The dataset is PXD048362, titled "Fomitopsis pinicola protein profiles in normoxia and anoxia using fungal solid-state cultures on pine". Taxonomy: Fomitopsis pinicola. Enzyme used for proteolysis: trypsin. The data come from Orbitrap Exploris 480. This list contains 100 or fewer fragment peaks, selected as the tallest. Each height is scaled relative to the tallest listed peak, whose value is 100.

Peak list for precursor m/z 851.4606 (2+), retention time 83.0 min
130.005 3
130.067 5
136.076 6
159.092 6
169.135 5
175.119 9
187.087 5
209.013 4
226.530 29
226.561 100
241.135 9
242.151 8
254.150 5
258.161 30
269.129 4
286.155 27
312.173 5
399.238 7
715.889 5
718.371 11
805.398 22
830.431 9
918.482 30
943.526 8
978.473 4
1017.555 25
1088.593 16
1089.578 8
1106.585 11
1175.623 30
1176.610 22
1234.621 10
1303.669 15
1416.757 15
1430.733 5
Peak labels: {"175.119": "y1", "718.371": "y6", "805.398": "y7", "918.482": "y8", "1017.555": "y9", "1088.593": "y10", "1175.623": "y11", "1303.669": "y12", "1416.757": "y13", "286.155": "b2", "399.238": "b3", "258.161": "a2", "242.151": "internal LQ", "159.092": "Imm-W"}
Top candidate: WVLQSAVLSGQNMLR (confidence 99%)
Precursor mass error: +2.0 ppm
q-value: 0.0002
Source protein: Beta-mannosidase A (FOMPIDRAFT_63334, S8F5T1)
Location: 386-400
Measured neutral mass: 1700.907 Da
Order not shown by the fragments: W1-V2, G10-L14